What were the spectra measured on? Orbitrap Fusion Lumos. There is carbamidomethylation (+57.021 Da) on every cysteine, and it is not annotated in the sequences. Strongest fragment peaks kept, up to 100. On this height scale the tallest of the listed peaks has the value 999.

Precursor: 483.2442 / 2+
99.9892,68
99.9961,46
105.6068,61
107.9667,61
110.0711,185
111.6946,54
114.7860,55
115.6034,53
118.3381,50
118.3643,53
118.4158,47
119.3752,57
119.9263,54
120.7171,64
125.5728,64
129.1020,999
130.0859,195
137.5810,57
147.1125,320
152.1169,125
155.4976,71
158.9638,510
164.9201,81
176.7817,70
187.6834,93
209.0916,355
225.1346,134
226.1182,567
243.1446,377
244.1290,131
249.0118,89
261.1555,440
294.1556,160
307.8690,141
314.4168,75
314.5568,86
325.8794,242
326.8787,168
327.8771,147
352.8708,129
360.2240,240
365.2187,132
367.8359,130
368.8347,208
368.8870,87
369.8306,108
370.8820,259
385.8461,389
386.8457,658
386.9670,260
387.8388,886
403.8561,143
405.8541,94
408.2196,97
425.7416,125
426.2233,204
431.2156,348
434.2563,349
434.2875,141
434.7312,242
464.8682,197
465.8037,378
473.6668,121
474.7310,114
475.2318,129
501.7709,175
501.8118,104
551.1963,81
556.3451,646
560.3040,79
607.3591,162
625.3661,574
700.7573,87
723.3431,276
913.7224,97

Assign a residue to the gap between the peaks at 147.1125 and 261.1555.
The difference is 114.0430, which corresponds to asparagine (N), residue mass 114.0429.

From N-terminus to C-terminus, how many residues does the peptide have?
The peptide is 8 residues long.

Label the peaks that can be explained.
y1-H2O at 129.1020, y5 at 556.3451, y6-H3PO4 at 625.3661, b2-NH3 at 226.1182, y2 at 261.1555, b2 at 243.1446, precursor-H3PO4++ at 434.2563, y1 at 147.1125, y6 at 723.3431, y3 at 360.2240, y7++ at 426.2233, y1-NH3 at 130.0859, b6-H3PO4 at 607.3591, b2-H2O at 225.1346, y2-NH3 at 244.1290, precursor-NH3++ isotope at 475.2318, precursor-NH3++ at 474.7310

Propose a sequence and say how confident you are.
1) NKS[Phospho]PVVNK	99%

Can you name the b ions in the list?
b2.

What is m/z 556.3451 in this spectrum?
The peak at m/z 556.3451 comes from y5, that is, the last 5 residues (PVVNK), charge 1+.

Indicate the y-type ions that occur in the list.
y1, y2, y3, y5, y6 and y7.